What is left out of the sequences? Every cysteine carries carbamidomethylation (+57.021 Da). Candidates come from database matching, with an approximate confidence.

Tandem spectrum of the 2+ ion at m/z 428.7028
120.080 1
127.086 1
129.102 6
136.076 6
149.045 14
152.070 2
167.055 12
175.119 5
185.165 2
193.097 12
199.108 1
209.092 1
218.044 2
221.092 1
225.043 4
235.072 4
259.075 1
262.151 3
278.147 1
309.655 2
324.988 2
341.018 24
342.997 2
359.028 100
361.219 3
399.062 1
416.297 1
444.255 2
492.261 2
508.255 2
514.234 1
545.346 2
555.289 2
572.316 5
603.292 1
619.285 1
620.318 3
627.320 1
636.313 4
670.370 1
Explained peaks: [(175.12, "y(1)"), (262.15, "y(2)"), (361.22, "y(3)"), (508.26, "y(4)"), (636.31, "y(5)"), (221.09, "b(2)"), (444.26, "y(4)-64"), (572.32, "y(5)-64"), (619.29, "y(5)-17"), (309.66, "y(5)-18^2+"), (193.10, "a(2)"), (136.08, "immonium Y")]
Top candidate: GYQM[Oxidation]VSR
Posterior probability: 0.99
Calculated monoisotopic mass: 855.3909 Da
Precursor mass error: +0.2 ppm
Explained intensity: 20%
From protein: Sushi domain-containing protein (A0A8C4NNZ1)
Location: 120-126
Taxon: Dicentrarchus labrax

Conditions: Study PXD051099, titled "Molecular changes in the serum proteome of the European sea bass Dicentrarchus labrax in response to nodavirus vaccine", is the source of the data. Taxon: Dicentrarchus labrax. The sample: material: blood serum. The protease used was trypsin. Spectrometer: Orbitrap Exploris 480.